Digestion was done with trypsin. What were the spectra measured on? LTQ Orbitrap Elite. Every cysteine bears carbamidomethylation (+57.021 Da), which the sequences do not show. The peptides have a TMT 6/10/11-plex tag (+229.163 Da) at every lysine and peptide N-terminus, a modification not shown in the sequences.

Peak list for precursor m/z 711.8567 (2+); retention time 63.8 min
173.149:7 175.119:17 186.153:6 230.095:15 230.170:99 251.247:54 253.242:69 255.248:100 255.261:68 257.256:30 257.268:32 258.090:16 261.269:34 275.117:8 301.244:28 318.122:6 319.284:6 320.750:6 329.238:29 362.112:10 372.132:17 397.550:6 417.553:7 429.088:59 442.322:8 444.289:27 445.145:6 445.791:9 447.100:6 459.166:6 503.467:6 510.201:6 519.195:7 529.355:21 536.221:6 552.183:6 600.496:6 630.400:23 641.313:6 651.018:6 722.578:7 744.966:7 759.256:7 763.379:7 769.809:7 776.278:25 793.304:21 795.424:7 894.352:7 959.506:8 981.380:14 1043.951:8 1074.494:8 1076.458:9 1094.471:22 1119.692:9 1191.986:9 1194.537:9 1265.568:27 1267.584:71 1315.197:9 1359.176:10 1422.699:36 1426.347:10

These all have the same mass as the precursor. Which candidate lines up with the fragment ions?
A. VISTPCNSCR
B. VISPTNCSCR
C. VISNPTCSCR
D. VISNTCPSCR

Answer: A
How many b and y ions does each candidate match? 10 for A, 7 for B, 7 for C and 7 for D.

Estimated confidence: secure, 99%
Annotated peaks: y1 = 175.119; y4 = 536.221; y6 = 793.304; y7 = 894.352; y8 = 981.380; y9 = 1094.471; b1 = 329.238; b2 = 442.322; b3 = 529.355; b4 = 630.400; y2-NH3 = 318.122; y4-NH3 = 519.195; y6-NH3 = 776.278; y9-H2O = 1076.458; a1 = 301.244; precursor = 1422.699; tag ion = 230.170